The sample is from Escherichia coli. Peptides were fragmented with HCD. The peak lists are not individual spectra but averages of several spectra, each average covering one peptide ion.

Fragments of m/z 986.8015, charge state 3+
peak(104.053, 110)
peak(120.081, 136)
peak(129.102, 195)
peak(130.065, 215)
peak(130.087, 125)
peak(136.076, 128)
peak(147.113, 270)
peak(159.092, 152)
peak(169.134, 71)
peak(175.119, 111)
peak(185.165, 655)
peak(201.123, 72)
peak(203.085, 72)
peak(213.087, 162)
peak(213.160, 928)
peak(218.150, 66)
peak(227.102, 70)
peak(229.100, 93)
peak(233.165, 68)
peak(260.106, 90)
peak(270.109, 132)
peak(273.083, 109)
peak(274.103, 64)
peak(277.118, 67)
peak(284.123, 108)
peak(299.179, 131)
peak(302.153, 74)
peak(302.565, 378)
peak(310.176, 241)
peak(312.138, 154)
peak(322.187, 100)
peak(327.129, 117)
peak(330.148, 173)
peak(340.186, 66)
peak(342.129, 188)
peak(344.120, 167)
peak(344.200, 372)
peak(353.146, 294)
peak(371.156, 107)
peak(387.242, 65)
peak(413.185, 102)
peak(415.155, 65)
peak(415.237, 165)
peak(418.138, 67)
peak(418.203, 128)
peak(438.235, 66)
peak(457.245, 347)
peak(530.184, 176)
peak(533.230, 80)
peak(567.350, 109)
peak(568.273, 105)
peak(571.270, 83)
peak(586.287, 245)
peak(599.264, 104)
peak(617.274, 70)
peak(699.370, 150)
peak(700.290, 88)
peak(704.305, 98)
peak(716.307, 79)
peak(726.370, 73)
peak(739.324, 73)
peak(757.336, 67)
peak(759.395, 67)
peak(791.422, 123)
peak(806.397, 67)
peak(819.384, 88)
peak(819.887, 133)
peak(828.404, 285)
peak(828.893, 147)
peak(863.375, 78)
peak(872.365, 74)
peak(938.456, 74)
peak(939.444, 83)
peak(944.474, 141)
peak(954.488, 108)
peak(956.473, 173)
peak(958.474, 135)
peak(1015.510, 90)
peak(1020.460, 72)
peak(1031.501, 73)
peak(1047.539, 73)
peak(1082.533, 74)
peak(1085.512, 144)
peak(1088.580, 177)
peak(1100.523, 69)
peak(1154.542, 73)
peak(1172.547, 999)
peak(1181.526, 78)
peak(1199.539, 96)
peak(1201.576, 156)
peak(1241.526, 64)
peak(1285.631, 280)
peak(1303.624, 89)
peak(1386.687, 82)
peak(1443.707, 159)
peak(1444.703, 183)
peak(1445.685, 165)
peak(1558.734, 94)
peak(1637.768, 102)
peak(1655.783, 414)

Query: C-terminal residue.
Lysine (K).

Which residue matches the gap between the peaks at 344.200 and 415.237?
The observed gap, 71.037, agrees with the residue mass of alanine (A), 71.037.

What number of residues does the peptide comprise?
It contains 26 residues.

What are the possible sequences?
IVMAPMTTWSANPDGTISEQELEFYK
Confidence: almost certain, 99%
Next best: none

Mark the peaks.
y(9) at 1172.547, b(2) at 213.160, a(2) at 185.165, y(14) at 1655.783, b(3) at 344.200, y(3) at 457.245, y(10) at 1285.631, y(1) at 147.113, y(4) at 586.287, y(2) at 310.176, y(1)-H2O at 129.102, y(12) iso1 at 1444.703, int. PMT at 330.148, y(7) at 956.473, y(12) iso2 at 1445.685, b(4) at 415.237, int. PD at 213.087, y(12) at 1443.707, int. PMT-H2O at 312.138, imm. W at 159.092, y(5) at 699.370, y(8) at 1085.512, imm. F at 120.081, y(14)-NH3++ at 819.887, int. PDG at 270.109, imm. Y at 136.076, y(1)-NH3 at 130.087, int. NPD at 327.129, imm. M at 104.053, int. PDGT at 371.156, y(4)-H2O at 568.273, y(14)-H2O at 1637.768, int. PMTTWS at 704.305, y(13) at 1558.734, int. PM at 229.100, b(12) at 1303.624, y(14)-H2O++ at 819.384, int. PDGTIS at 571.270, y(7)-NH3 at 939.444, y(11) at 1386.687, y(7)-H2O at 938.456, int. VMA at 302.153, y(9)-H2O at 1154.542, b(7)-H2O at 726.370, b(9) at 1031.501, int. MA at 203.085, int. IS at 201.123, int. PMTTW at 617.274, b(10)-H2O at 1100.523, int. EF at 277.118, a(4) at 387.242, int. DGT at 274.103

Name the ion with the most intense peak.
m/z 1172.547 is labelled y(9), which refers to the last 9 residues (SEQELEFYK), charge 1+.

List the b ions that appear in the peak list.
b2, b3, b4, b9 and b12.